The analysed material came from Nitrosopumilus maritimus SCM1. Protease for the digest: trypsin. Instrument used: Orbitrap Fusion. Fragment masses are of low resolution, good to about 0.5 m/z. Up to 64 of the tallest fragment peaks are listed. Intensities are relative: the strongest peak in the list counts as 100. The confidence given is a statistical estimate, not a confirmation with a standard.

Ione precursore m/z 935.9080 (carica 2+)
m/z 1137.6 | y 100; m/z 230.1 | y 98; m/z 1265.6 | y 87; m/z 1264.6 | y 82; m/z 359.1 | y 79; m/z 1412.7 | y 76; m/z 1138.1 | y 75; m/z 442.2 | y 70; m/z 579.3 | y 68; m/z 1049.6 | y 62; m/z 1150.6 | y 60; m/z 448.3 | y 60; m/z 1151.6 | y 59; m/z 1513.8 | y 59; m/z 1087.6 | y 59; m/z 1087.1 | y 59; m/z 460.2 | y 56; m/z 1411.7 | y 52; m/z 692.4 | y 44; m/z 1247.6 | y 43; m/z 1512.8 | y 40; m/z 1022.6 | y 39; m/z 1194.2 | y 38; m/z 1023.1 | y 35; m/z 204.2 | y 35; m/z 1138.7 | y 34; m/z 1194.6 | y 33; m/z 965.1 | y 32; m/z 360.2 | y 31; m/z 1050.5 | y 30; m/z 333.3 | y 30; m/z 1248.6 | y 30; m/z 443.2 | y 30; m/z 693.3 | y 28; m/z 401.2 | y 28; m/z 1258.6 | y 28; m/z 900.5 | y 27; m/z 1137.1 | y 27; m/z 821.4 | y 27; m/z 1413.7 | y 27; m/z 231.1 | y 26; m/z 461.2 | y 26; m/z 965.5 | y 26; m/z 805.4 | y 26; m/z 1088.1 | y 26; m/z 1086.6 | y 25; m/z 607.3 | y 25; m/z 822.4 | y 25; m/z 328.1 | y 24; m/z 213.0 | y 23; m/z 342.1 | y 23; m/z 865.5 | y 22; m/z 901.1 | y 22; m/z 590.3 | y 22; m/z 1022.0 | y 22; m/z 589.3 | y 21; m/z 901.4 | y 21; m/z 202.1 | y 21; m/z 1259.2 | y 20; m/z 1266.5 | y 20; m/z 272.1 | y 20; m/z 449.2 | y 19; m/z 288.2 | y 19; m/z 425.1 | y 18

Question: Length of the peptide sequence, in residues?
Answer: The peptide has 16 residues.

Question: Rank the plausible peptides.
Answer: NDETFNTIDELMDEGK, near certain

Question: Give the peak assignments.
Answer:
ion	m/z
y2	204.2
y3	333.3
y4	448.3
y5	579.3
y6	692.4
y7	821.4
y9	1049.6
y10	1150.6
y11	1264.6
y12	1411.7
y13	1512.8
b2	230.1
b3	359.1
b4	460.2
b5	607.3
b7	822.4
b2-NH3	213.0
b3-NH3	342.1
b4-H2O	442.2
b5-H2O	589.3
b5-NH3	590.3
b7-NH3	805.4
a2	202.1
y4 13C	449.2